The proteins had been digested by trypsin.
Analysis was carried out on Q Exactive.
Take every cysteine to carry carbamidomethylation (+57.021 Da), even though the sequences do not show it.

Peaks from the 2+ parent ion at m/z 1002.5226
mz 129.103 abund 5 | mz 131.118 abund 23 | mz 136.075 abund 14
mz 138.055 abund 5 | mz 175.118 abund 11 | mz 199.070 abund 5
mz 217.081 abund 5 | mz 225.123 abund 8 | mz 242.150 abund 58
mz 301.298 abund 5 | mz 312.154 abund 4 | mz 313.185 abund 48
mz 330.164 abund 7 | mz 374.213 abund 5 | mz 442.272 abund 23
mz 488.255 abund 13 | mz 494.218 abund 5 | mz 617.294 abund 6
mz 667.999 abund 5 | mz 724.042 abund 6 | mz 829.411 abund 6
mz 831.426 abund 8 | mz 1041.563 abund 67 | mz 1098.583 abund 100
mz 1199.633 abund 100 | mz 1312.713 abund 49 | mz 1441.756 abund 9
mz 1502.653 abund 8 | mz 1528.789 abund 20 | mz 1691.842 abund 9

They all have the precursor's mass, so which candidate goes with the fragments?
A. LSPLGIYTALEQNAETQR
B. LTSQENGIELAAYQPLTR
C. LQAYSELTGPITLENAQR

LQAYSELTGPITLENAQR, candidate C. Per candidate, the matched b and y ions number 1 for A, 1 for B and 14 for C.

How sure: almost certain, 99%
Annotated peaks:
175.118 → y1+
374.213 → y3+
488.255 → y4+
617.294 → y5+
831.426 → y7+
1041.563 → y9+
1098.583 → y10+
1199.633 → y11+
1312.713 → y12+
1441.756 → y13+
1528.789 → y14+
1691.842 → y15+
242.150 → b2+
313.185 → b3+
225.123 → b2-NH3+
199.070 → int SE-H2O
217.081 → int SE
312.154 → int SEL-H2O
330.164 → int SEL
136.075 → imm(Y)